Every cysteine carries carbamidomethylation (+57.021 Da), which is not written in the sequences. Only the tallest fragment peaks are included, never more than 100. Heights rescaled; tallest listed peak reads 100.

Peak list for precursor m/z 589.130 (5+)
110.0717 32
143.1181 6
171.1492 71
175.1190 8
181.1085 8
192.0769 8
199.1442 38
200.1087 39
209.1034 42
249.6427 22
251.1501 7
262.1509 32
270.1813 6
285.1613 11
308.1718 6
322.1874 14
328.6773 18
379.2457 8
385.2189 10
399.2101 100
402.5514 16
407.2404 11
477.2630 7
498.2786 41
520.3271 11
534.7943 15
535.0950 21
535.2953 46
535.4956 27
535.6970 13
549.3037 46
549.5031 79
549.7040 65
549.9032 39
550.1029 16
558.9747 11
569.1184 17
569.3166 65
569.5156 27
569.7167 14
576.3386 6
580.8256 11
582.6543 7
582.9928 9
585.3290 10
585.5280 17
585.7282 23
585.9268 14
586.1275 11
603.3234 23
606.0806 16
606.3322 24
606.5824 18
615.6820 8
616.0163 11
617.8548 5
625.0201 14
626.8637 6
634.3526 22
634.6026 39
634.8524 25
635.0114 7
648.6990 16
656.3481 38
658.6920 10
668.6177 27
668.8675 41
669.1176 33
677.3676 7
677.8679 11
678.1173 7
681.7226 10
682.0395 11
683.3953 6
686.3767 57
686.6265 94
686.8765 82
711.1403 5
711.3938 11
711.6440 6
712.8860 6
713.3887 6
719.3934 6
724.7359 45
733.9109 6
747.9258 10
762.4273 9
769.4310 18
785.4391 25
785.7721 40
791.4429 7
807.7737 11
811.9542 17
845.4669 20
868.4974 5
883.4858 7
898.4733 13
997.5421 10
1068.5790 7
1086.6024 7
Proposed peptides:
#1 VVAHLYARQLTLEQLHAVEISAVHSR selected as M+1, 90%
Modifications: none; Calculated mass: 2939.6094 Da; Backbone bonds with an ion: 20 of 25; From protein: Tudor-interacting repair regulator protein (NUDT16L1, Q9BRJ7); Protein positions: 108-133; Species: Homo sapiens; Measured neutral mass: 2940.614 Da (M+1 peak); Order taken from the database: Y6-L10, L12-E13
Ions assigned: {"Imm-H": 110.0717, "a2": 171.1492, "y1": 175.1190, "AH-CO internal": 181.1085, "b2": 199.1442, "y3²⁺": 200.1087, "AH internal": 209.1034, "y4²⁺": 249.6427, "HL internal": 251.1501, "y2": 262.1509, "b3": 270.1813, "y5²⁺": 285.1613, "VAH internal": 308.1718, "AHL internal": 322.1874, "y6²⁺": 328.6773, "a4": 379.2457, "y7²⁺": 385.2189, "y3": 399.2101, "y11³⁺": 402.5514, "b4": 407.2404, "y4": 498.2786, "b5": 520.3271, "y10²⁺": 534.7943, "y23⁵⁺": 535.0950, "y23⁵⁺ 13C": 535.2953, "y23⁵⁺ 13C2": 535.4956, "y23⁵⁺ 13C3": 535.6970, "y24⁵⁺": 549.3037, "y24⁵⁺ 13C": 549.5031, "y24⁵⁺ 13C2": 549.7040, "y24⁵⁺ 13C3": 549.9032, "y25⁵⁺": 569.1184, "y5": 569.3166, "b10²⁺": 576.3386, "p-H2O⁵⁺": 585.3290, "p-NH3⁵⁺": 585.5280, "p-NH3⁵⁺ 13C": 585.7282, "p-NH3⁵⁺ 13C2": 585.9268, "p-NH3⁵⁺ 13C3": 586.1275, "y11²⁺": 603.3234, "b11-H2O²⁺": 617.8548, "b16³⁺": 625.0201, "b11²⁺": 626.8637, "b17³⁺": 648.6990, "y6": 656.3481, "b18³⁺": 681.7226, "b19³⁺": 724.7359, "b13²⁺": 747.9258, "b20³⁺": 762.4273, "y7": 769.4310, "b21³⁺": 791.4429, "y21³⁺": 807.7737, "b14²⁺": 811.9542, "y22³⁺": 845.4669, "b15²⁺": 868.4974, "y8": 898.4733, "y9": 997.5421, "y10": 1068.5790, "b19²⁺": 1086.6024}

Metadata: The sample was taken from Homo sapiens. Peptides were produced with trypsin as the protease. How were the ions fragmented? By HCD.